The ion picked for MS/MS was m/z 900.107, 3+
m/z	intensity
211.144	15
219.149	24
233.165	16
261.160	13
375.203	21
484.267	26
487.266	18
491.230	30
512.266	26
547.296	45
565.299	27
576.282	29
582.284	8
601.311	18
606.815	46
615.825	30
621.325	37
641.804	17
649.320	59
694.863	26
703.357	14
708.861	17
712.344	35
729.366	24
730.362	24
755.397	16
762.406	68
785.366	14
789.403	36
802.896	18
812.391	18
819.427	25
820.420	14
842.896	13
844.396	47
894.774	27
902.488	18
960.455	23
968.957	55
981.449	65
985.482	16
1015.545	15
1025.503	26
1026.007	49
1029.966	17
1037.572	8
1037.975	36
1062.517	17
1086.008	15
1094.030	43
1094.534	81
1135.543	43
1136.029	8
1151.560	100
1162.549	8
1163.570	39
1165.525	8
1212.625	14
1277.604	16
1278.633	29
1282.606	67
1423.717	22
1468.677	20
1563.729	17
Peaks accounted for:
487.266,y4
601.311,y5
729.366,y6
844.396,y7
981.449,y8
491.230,y8++
1094.534,y9
1151.560,y10
576.282,y10++
1282.606,y11
641.804,y11++
1468.677,y12
785.366,y13++
968.957,y17++
1025.503,y18++
1094.030,y19++
1162.549,y20++
375.203,b3
512.266,b4
649.320,b5
762.406,b6
819.427,b7
1015.545,b9
565.299,b10++
615.825,b11++
708.861,b12++
802.896,b14++
985.482,b17++
712.344,y6-NH3
960.455,y17-NH3++
1212.625,b11-H2O
606.815,b11-H2O++
219.149,a2
484.267,a4
621.325,a5
1026.007,y18++ 13C
Match: FVQHHIGPVNTWMGLHDQNGPWK (confidence 0.99)
Mods: none | Backbone bonds with an ion: 16 of 22 | From protein: Asialoglycoprotein receptor 1 (ASGR1, P07306) | Position in protein: 200-222 | Residues whose order the peaks leave open: F1-Q3, P8-V9, G20-K23

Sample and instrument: In terms of species, the sample is from Homo sapiens. Experimental condition: run type: fraction series; strain: Hep3B; material: cells; health: hepatocellular carcinoma; method: Q Exactive, data-dependent LC-MS/MS; fraction: fraction 18. Precursors were fragmented using HCD.